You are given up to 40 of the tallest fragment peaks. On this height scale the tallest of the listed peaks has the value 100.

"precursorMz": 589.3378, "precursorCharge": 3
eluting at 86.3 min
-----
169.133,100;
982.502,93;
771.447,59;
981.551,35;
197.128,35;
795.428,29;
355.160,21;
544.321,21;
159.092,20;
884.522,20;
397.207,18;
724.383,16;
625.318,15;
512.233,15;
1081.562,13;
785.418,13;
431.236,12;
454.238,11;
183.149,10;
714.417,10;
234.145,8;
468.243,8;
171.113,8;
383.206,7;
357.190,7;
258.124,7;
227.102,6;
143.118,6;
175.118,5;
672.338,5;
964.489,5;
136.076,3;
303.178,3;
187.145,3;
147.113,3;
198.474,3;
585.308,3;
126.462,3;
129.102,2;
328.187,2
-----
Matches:
- VAFPEQLPLGGLLQQR | 0.99
Mods: none; Molecular formula: C81H132N22O22; Monoisotopic mass: 1764.9887 Da; Precursor mass error: +1.6 ppm; Matched intensity: 29%; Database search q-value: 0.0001; Residues the ladder does not order: V1-A2, F3-Q6, G11-L12
Annotation: {"a2": 143.118, "b2": 171.113, "y1": 175.118, "y2": 303.178, "PEQ internal": 355.160, "y3": 431.236, "PEQL internal": 468.243, "y4": 544.321, "b6": 672.338, "y6": 714.417, "y7": 771.447, "b7": 785.418, "y8": 884.522}

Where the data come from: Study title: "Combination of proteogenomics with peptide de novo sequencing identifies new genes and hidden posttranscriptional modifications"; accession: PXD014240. The origin of the sample is Sordaria macrospora. The proteins had been digested by trypsin.